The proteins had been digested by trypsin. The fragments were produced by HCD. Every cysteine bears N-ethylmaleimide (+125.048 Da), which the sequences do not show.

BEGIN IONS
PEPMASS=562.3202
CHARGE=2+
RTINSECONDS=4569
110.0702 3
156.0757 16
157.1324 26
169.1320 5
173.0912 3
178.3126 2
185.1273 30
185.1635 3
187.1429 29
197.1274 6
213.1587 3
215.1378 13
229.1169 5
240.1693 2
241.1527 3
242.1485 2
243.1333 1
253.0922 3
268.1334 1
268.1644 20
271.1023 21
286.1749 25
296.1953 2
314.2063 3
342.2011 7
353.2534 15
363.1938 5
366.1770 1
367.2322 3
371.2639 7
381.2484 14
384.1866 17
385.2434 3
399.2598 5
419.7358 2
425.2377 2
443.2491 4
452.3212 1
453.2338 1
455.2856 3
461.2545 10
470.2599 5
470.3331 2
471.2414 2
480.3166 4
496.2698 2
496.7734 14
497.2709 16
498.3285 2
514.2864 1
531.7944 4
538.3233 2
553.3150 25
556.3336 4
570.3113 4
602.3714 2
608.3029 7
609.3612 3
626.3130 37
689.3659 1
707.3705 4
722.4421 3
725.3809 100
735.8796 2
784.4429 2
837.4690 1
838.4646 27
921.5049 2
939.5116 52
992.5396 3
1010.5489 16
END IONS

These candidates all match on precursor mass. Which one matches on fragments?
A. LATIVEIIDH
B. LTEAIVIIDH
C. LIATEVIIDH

Result: A, LATIVEIIDH. Matching b and y ions: 16 for A, 6 for B and 8 for C.

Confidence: 0.99
Matched peaks: 110.07 (immonium H), 156.08 (y1), 157.13 (a2), 173.09 (internal-AT), 185.13 (b2), 185.16 (internal-IV-28), 187.14 (internal-TI-28), 197.13 (internal-TI-18), 213.16 (internal-IV), 215.14 (internal-TI), 229.12 (internal-VE), 243.13 (internal-EI), 253.09 (y2-18), 268.16 (b3-18), 271.10 (y2), 286.17 (b3), 296.20 (internal-TIV-18), 314.21 (internal-TIV), 342.20 (internal-IVE), 363.19 (y6^2), 366.18 (y3-18), 371.26 (a4), 381.25 (b4-18), 384.19 (y3), 385.24 (internal-ATIV), 399.26 (b4), 419.74 (y7^2), 443.25 (internal-TIVE), 455.29 (internal-IVEI), 461.25 (y8-18^2), 470.26 (y8^2), 470.33 (a5), 471.24 (internal-EIID), 480.32 (b5-18), 496.77 (y9-18^2), 497.27 (y4), 498.33 (b5), 553.32 (precursor-18^2), 608.30 (y5-18), 609.36 (b6-18), 626.31 (y5), 707.37 (y6-18), 722.44 (b7-18), 725.38 (y6), 838.46 (y7), 921.50 (y8-18), 939.51 (y8), 992.54 (y9-18), 1010.55 (y9)